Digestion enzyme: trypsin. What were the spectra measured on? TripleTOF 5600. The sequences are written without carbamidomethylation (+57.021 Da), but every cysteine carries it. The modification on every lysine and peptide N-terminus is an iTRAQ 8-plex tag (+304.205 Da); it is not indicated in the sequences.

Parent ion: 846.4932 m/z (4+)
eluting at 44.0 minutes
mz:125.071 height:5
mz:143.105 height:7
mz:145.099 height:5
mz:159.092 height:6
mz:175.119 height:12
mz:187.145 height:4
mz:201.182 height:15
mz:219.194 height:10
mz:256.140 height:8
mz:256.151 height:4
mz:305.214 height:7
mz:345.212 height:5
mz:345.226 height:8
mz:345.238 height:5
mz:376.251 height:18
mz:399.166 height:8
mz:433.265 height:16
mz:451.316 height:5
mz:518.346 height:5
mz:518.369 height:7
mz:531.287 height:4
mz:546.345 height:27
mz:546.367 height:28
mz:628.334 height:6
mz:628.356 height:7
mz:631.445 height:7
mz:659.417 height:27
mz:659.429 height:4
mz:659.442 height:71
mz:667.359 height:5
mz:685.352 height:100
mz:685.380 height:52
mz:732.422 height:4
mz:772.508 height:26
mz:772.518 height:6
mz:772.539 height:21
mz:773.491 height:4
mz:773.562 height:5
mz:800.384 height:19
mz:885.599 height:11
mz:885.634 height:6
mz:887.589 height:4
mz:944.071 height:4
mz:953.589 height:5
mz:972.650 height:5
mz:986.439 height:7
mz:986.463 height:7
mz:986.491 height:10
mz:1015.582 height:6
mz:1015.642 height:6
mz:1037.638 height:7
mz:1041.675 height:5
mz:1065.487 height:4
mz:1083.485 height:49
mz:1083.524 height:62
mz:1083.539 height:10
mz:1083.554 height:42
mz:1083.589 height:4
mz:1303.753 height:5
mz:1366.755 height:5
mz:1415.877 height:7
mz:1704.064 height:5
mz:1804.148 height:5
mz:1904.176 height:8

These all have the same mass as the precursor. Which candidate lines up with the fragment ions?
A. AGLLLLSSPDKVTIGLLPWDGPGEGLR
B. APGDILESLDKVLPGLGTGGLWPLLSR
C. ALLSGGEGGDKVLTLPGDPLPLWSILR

A
In terms of matched b and y ions, the counts are 18 for A, 2 for B and 2 for C.

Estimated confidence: 0.99
What each peak is:
immonium W	159.092
y1	175.119
tag ion	305.214
y3	345.226
b1	376.251
internal PWD	399.166
b2	433.265
a3	518.369
y5	531.287
b3	546.345
y6	628.334
a4	631.445
b4	659.442
y7-H2O	667.359
y7	685.352
internal SPDK	732.422
b5	772.518
y8	800.384
b6	885.599
b13-NH3(2+)	944.071
b7	972.650
y9	986.463
b15(2+)	1037.638
b8-H2O	1041.675
y10	1083.524
b11	1704.064
b13	1904.176